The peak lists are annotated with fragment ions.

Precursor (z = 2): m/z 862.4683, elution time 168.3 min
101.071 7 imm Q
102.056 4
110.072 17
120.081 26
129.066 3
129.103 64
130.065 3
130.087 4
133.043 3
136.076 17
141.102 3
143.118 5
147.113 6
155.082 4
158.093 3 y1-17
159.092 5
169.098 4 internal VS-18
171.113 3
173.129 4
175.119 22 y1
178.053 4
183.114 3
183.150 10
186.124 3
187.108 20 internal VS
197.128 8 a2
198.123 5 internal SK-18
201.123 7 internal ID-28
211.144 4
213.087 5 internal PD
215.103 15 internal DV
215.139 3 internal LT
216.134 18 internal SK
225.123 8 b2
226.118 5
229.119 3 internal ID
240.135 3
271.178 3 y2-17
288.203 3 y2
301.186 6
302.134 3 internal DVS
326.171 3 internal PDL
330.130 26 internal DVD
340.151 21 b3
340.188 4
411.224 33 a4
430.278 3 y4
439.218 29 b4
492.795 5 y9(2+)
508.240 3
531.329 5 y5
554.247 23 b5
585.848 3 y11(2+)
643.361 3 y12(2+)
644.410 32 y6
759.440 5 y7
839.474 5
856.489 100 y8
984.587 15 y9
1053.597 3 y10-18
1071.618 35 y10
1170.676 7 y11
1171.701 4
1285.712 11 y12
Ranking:
#1 [-17.0265]-QIDVDVSKPDLTAALR	near certain
Formula: C75H126N20O26
Explained intensity: 69%
Bond coverage: 13 of 15
Protein match: Vimentin (VIM, P08670)
Protein positions: 255-270
Stretches of unproven order: Q1-I2

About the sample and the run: The sample comes from Homo sapiens. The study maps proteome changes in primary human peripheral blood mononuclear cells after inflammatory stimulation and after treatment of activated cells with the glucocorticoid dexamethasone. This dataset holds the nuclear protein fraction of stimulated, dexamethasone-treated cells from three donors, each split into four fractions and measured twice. These are HCD spectra.